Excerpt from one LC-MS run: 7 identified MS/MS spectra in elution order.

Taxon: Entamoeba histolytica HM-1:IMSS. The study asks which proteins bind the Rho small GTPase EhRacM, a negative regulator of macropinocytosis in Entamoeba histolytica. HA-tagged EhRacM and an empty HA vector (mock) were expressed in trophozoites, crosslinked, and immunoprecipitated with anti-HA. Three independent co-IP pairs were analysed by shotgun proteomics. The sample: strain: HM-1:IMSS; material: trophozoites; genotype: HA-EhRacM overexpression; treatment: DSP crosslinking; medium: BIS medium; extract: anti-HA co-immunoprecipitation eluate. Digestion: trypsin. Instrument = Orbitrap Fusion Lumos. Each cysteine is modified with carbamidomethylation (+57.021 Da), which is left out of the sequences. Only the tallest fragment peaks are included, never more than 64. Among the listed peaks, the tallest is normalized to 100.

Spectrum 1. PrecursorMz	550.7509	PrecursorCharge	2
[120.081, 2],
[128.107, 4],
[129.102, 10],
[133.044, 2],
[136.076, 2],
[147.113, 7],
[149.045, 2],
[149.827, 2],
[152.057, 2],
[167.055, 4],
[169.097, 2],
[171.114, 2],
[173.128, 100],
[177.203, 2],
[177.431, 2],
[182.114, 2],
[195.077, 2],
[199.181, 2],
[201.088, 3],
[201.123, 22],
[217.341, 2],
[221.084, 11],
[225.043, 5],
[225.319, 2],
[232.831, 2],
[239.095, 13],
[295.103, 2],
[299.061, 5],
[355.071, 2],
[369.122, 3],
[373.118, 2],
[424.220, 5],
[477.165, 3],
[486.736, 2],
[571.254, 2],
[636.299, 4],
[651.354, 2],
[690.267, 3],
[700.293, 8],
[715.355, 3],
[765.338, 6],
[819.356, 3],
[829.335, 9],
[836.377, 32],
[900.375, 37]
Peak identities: 147.113 y1 +K; 424.220 y3 +NY; 571.254 y4 +M[+15.9949]; 700.293 y5 +E; 829.335 y6 +E; 900.375 y7 +A; 201.123 b2 +TV; 129.102 y1-H2O; 636.299 y5-CH4SO; 765.338 y6-CH4SO; 836.377 y7-CH4SO; 173.128 a2; 171.114 VA internal; 201.088 AE internal; 477.165 AEEM[+15.9949] internal; 136.076 imm Y
Assignment: TVAEEM[+15.9949]NYK (almost certain)
Share of listed intensity explained: 73% | Order taken from the database: T1-V2, N7-Y8

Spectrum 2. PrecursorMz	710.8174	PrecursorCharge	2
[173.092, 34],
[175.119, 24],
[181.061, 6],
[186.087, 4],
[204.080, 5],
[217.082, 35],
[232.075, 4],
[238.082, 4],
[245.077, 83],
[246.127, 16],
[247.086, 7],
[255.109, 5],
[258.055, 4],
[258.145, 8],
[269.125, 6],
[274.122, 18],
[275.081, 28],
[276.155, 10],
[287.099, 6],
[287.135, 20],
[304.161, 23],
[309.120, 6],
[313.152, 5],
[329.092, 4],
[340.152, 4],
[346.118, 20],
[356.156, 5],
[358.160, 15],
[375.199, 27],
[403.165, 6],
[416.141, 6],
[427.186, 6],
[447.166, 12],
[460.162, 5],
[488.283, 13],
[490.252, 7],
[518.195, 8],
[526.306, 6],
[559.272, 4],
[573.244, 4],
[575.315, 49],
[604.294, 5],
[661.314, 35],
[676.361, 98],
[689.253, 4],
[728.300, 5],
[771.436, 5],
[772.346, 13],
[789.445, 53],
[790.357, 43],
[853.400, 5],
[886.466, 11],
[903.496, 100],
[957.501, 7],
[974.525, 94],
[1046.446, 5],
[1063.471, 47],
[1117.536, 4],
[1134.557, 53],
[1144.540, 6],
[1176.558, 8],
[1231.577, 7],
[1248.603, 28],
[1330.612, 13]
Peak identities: 276.155 y2 +EK; 490.252 y4 +DV; 604.294 y5 +N; 661.314 y6 +G; 790.357 y7 +E; 1063.471 y9 +CL; 1176.558 y10 +I; 245.077 b2 +DE; 358.160 b3 +I; 518.195 b4 +C; 258.145 y2-H2O; 772.346 y7-H2O; 1046.446 y9-NH3; 340.152 b3-H2O; 217.082 a2; 287.099 GND internal; 403.165 EIC internal; 416.141 EGND internal
Assignment: DEICLEGNDVEK (almost certain)
Share of listed intensity explained: 28% | Order taken from the database: D1-E2, D9-V10, E11-K12

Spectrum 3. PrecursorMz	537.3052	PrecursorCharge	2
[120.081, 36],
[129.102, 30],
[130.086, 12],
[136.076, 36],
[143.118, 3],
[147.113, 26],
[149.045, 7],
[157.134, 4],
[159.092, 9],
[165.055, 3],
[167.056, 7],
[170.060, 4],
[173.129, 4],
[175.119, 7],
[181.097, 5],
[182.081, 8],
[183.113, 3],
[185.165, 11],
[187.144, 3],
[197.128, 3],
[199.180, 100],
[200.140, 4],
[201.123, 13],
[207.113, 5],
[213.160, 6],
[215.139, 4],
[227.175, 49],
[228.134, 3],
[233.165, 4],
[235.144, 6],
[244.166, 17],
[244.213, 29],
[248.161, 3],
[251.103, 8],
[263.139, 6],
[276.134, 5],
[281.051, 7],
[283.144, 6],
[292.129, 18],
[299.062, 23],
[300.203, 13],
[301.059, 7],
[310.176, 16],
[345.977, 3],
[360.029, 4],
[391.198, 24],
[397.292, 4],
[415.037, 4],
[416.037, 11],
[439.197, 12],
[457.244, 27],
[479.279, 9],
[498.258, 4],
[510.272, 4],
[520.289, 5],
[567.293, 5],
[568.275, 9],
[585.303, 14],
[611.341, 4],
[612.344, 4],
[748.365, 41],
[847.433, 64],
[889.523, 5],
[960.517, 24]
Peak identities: 147.113 y1 +K; 310.176 y2 +Y; 457.244 y3 +F; 585.303 y4 +Q; 748.365 y5 +Y; 847.433 y6 +V; 960.517 y7 +L; 227.175 b2 +IL; 129.102 y1-H2O; 130.086 y1-NH3; 567.293 y4-H2O; 568.275 y4-NH3; 199.180 a2; 185.165 LV-CO internal; 213.160 LV internal; 235.144 VY-CO internal; 263.139 VY internal; 276.134 QF internal; 292.129 YQ internal; 391.198 VYQ internal; 439.197 YQF internal; 120.081 imm F; 136.076 imm Y
Assignment: ILVYQFYK (almost certain)
Share of listed intensity explained: 68% | Order taken from the database: none

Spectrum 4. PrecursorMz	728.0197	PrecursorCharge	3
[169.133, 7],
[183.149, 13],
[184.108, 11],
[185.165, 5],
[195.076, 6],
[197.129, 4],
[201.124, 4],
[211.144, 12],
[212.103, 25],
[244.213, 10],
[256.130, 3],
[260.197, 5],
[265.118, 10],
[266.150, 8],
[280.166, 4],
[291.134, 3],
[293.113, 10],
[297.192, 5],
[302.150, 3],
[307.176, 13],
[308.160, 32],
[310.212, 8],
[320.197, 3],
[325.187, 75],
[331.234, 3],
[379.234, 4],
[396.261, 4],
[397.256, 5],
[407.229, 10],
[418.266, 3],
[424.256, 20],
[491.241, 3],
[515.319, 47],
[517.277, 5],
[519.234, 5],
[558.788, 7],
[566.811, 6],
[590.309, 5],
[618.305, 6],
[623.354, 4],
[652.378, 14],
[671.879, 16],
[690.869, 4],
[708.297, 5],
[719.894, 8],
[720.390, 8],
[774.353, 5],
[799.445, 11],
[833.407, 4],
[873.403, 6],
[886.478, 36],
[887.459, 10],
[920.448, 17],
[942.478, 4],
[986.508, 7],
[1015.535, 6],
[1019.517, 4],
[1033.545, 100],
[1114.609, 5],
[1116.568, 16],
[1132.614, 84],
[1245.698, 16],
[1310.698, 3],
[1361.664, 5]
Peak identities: 260.197 y2 +LK; 397.256 y3 +H; 833.407 y7; 920.448 y8 +S; 1019.517 y9 +V; 1116.568 y10 +P; 558.788 y10++; 1361.664 y13 +SSA; 293.113 b2 +YE; 708.297 b6; 265.118 a2
Assignment: YENPFGISSAPVSGTYDHLK (highly likely)
Share of listed intensity explained: 11% | Order taken from the database: Y1-E2, N3-G6, S8-A10, G14-D17, L19-K20
Likely interfering peptide: NPIVFSFHPSALK (2+, m/z 728.90): 212.103 b2; 325.187 b3; 331.234 y3; 418.266 y4; 424.256 b4; 515.319 y5; 652.378 y6; 799.445 y7; 886.478 y8; 942.478 b8; 1033.545 y9; 1132.614 y10; 1245.698 y11; 1310.698 b12

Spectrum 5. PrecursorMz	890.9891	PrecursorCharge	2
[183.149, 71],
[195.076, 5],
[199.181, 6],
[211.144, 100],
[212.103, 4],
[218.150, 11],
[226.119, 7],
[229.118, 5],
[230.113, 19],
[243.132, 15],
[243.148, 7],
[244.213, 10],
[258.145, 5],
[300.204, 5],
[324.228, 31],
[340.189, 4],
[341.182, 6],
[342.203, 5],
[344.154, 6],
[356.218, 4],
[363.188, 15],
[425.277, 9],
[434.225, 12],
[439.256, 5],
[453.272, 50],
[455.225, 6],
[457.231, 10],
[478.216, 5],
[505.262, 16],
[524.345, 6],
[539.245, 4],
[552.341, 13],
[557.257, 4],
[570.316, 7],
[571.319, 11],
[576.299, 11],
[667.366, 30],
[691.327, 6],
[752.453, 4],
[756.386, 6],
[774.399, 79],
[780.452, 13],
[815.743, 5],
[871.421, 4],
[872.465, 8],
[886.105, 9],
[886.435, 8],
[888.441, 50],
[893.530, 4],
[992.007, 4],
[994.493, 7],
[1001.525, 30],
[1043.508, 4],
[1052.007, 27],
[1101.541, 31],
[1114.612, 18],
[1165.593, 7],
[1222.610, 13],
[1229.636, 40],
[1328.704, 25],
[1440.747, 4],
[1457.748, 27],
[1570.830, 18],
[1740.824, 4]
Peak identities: 218.150 y2 +AK; 434.225 y4 +SE; 505.262 y5 +A; 576.299 y6 +A; 774.399 y8 +PT; 888.441 y9 +N; 1001.525 y10 +L; 1114.612 y11 +L; 1229.636 y12 +D; 1328.704 y13 +V; 1457.748 y14 +E; 1570.830 y15 +I; 211.144 b2 +PL; 324.228 b3 +I; 453.272 b4 +E; 552.341 b5 +V; 667.366 b6 +D; 780.452 b7 +L; 893.530 b8 +L; 756.386 y8-H2O; 871.421 y9-NH3; 183.149 a2; 425.277 a4; 524.345 a5; 752.453 a7; 212.103 NP internal; 229.118 EV internal; 230.113 AAS internal; 243.132 IE internal; 341.182 PTAA internal; 342.203 IEV internal; 356.218 LIE internal; 457.231 IEVD internal; 557.257 PTAASE internal
Assignment: PLIEVDLLNPTAASEAK (almost certain)
Share of listed intensity explained: 75% | Order taken from the database: P1-L2, P10-T11, S14-E15, A16-K17

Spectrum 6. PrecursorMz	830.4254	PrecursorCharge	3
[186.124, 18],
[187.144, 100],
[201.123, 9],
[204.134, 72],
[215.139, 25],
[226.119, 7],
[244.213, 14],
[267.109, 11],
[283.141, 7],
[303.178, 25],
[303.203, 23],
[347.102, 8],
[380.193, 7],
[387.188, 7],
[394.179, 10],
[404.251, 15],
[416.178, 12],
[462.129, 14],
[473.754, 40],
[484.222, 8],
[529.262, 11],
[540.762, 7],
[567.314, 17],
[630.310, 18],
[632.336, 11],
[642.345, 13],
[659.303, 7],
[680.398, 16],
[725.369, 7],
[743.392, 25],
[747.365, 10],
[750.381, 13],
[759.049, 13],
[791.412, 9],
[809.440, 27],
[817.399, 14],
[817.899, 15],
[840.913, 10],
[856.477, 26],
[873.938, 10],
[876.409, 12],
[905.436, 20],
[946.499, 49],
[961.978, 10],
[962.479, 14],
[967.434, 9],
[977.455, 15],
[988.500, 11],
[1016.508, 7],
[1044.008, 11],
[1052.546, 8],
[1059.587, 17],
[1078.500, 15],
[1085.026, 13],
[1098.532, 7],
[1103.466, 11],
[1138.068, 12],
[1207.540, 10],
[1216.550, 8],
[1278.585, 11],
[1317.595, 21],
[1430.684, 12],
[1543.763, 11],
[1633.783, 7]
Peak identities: 204.134 y2 +GK; 303.203 y3 +V; 404.251 y4 +T; 567.314 y5 +Y; 680.398 y6 +I; 809.440 y7 +E; 946.499 y8 +H; 473.754 y8++; 1059.587 y9 +I; 1633.783 y14; 817.399 y14++; 873.938 y15++ +I; 1138.068 y20++; 759.049 y20+++; 215.139 b2 +TL; 387.188 b4 +GD; 630.310 b6 +KD; 743.392 b7 +I; 856.477 b8 +I; 1016.508 b9 +C; 1317.595 b12 +ADD; 659.303 b12++; 1430.684 b13 +L; 1543.763 b14 +I; 840.913 b15++ +H; 905.436 b16++ +E; 961.978 b17++ +I; 186.124 y2-H2O; 1085.026 b19-H2O++; 187.144 a2; 201.123 TV internal; 267.109 HE internal; 347.102 CAD internal; 380.193 IHE internal; 416.178 GDKD internal; 462.129 CADD internal; 817.899 y14++ isotope; 962.479 b17++ isotope
Assignment: TLGDKDIICADDLIHEIYTVGK (almost certain)
Share of listed intensity explained: 73% | Order taken from the database: T1-L2, G3-D4, K5-D6, A10-D12, G21-K22

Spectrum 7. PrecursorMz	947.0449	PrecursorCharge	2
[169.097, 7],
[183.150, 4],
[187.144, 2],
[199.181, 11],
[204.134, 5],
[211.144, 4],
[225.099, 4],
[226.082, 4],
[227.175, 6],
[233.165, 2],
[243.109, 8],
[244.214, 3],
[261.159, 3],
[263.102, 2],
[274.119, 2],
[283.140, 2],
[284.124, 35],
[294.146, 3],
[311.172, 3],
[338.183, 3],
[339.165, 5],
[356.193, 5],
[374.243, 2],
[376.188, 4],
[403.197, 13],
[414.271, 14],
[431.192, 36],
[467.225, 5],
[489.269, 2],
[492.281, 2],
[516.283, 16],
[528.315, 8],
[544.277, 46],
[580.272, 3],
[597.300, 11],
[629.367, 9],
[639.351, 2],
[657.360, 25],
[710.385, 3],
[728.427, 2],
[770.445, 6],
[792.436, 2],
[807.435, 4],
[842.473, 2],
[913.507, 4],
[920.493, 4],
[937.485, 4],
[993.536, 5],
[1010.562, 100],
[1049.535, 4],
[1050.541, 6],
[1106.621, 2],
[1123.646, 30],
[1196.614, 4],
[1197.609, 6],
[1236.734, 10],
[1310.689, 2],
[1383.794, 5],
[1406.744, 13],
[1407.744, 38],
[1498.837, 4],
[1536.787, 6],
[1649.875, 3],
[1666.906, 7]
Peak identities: 204.134 y2 +GK; 414.271 y4 +PI; 528.315 y5 +N; 728.427 y7 +SL; 842.473 y8 +N; 913.507 y9 +A; 1010.562 y10 +P; 1123.646 y11 +I; 1236.734 y12 +I; 1383.794 y13 +F; 1498.837 y14 +D; 1666.906 y16 +PA; 227.175 b2 +LI; 657.360 b6; 770.445 b7 +I; 993.536 y10-NH3; 1106.621 y11-NH3; 1649.875 y16-NH3; 492.281 b5-H2O; 639.351 b6-H2O; 199.181 a2; 629.367 a6; 169.097 PA internal; 183.150 IP-CO internal; 211.144 IP internal; 233.165 FI-CO internal; 261.159 FI internal; 263.102 DF internal; 283.140 PAN internal; 284.124 PAD internal; 374.243 FII internal; 376.188 DFI internal; 431.192 PADF internal; 489.269 DFII internal; 544.277 PADFI internal; 597.300 PANSLN internal
Assignment: LIPADFIIPANSLNPIGK (almost certain)
Share of listed intensity explained: 70% | Order taken from the database: P3-A4, S12-L13, P15-I16, G17-K18